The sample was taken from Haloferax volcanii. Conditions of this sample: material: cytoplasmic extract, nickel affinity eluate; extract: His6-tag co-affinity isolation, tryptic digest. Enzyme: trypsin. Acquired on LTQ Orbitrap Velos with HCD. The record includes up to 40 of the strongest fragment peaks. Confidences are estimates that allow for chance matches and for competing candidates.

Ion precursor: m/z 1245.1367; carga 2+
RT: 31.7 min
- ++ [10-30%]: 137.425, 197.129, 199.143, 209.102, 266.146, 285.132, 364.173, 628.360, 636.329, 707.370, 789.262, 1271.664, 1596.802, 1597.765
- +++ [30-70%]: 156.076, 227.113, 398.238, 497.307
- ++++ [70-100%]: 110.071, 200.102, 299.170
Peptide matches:
- AQVVVMQHPSVITAGYTPVFHAH (90%)
Modifications: none
Calculated mass: 2488.2685 Da
Share of listed intensity explained: 82%
Backbone bonds with an ion: 9 of 22
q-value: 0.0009
Precursor neutral mass: 2488.259 Da
Residues the ladder does not order: A1-Q2, M6-H8, P9-T17, P18-F20
Identified fragments: 110.071 immonium H, 156.076 y1, 197.129 internal-PV, 199.143 internal-VV, 200.102 b2, 209.102 y2-18, 227.113 y2, 285.132 internal-FH, 299.170 b3, 364.173 y3, 398.238 b4, 497.307 b5, 707.370 y6, 1596.802 y15